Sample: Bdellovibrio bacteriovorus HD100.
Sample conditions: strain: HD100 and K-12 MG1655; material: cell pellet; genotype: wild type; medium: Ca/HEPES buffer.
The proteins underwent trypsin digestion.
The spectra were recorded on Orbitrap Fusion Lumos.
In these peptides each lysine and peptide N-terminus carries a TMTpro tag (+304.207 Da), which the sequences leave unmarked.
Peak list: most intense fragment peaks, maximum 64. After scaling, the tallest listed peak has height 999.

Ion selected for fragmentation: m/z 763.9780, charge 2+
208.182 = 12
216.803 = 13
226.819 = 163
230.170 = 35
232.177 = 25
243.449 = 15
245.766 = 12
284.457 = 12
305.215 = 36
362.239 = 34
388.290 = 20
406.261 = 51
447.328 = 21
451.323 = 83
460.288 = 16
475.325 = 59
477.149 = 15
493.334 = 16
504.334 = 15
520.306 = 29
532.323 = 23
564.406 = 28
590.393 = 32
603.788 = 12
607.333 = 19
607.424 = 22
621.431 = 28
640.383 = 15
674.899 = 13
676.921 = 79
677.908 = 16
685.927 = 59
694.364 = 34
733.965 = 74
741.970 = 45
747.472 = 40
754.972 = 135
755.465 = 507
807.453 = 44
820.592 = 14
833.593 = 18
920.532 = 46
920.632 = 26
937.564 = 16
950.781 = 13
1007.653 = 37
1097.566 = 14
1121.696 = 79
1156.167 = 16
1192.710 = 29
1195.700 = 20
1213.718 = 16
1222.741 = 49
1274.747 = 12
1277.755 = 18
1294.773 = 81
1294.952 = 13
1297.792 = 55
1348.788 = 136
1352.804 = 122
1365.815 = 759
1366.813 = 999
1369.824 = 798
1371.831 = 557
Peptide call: TNSSIIKR [99%]
Precursor error: -1.5 ppm | Matched intensity: 21% | Backbone bonds with an ion: 7 of 7 | Observed mass: 1525.941 Da
Peak annotations: cleaved tag = 305.215, b1 = 406.261, y6++ = 504.334, b2 = 520.306, y2-NH3 = 590.393, b3 = 607.333, y2 = 607.424, b7++ = 676.921, b4 = 694.364, prec-H2O++ = 754.972, prec-NH3++ = 755.465, b5 = 807.453, y4 = 833.593, b6 = 920.532, y5 = 920.632, y6 = 1007.653, y7 = 1121.696